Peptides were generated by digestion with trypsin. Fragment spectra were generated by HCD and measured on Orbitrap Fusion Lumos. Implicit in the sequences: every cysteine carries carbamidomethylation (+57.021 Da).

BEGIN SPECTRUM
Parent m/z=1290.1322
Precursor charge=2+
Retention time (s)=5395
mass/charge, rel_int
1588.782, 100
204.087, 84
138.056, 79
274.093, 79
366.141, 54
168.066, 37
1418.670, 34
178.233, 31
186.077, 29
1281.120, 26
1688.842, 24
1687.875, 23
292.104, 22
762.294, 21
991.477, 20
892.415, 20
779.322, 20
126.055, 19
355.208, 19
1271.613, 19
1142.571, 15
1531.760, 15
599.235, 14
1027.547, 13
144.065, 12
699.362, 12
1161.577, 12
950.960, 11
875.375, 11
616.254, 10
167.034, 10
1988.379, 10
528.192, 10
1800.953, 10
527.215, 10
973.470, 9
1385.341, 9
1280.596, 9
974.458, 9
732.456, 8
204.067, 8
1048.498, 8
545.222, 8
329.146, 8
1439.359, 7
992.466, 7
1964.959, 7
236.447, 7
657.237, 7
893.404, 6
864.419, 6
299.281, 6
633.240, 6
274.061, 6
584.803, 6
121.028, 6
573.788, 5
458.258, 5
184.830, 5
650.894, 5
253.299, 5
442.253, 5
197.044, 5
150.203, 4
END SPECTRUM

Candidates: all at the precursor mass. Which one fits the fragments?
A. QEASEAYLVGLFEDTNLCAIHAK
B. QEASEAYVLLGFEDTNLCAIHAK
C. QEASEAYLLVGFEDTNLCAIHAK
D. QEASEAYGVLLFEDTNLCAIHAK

A: QEASEAYLVGLFEDTNLCAIHAK. Matched b and y fragment ions: 18 for A, 14 for B, 14 for C and 14 for D.

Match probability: 0.99
Ion assignments:
y(3) +HAK: 355.208
y(6) +CAI: 699.362
y(9) +TNL: 1027.547
y(10) +D: 1142.571
y(11) +E: 1271.613
y(12) +F: 1418.670
y(13) +L: 1531.760
y(14) +G: 1588.782
y(15) +V: 1687.875
y(16) +L: 1800.953
b(3) +QEA: 329.146
b(5) +SE: 545.222
b(6) +A: 616.254
b(7) +Y: 779.322
b(8) +L: 892.415
b(9) +V: 991.477
b(10) +G: 1048.498
b(11) +L: 1161.577
b(5)-H2O: 527.215
b(5)-NH3: 528.192
b(6)-NH3: 599.235
b(7)-NH3: 762.294
b(8)-NH3: 875.375
b(9)-H2O: 973.470
b(9)-NH3: 974.458
p-H2O++: 1281.120